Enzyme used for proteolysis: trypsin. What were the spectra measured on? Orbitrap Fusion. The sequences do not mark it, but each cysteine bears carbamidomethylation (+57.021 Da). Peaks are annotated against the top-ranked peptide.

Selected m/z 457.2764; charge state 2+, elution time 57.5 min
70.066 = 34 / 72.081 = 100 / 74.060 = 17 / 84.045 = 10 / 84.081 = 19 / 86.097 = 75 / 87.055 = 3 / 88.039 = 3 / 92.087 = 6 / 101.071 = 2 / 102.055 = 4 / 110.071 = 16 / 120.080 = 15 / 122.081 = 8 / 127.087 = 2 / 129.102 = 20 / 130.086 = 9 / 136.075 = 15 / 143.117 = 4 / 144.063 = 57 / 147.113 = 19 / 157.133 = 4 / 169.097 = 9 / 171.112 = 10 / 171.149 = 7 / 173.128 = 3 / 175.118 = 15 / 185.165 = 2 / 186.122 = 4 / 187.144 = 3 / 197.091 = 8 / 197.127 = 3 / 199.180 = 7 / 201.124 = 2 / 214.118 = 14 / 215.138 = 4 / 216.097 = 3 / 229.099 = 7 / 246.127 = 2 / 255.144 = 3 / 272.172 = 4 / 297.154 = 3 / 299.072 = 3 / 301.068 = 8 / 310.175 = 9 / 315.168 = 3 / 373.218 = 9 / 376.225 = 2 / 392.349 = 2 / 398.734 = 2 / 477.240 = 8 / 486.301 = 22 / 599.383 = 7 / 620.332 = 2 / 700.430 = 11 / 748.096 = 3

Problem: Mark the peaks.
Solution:
175.118 y1 +R
272.172 y2 +P
373.218 y3 +T
486.301 y4 +I
599.383 y5 +L
700.430 y6 +T
214.118 b2 +VN
315.168 b3 +T
255.144 y2-NH3
398.734 y7-H2O^2
197.091 b2-NH3
297.154 b3-H2O
186.122 a2
187.144 internal-TL-CO
197.127 internal-TL-H2O
215.138 internal-TL
216.097 internal-NT
70.066 immonium P
72.081 immonium V
74.060 immonium T
86.097 immonium L/I
87.055 immonium N

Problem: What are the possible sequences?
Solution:
1. VNTLITPR - 99%

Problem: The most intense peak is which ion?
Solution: Ion immonium V is the peak at m/z 72.081: the immonium ion of valine.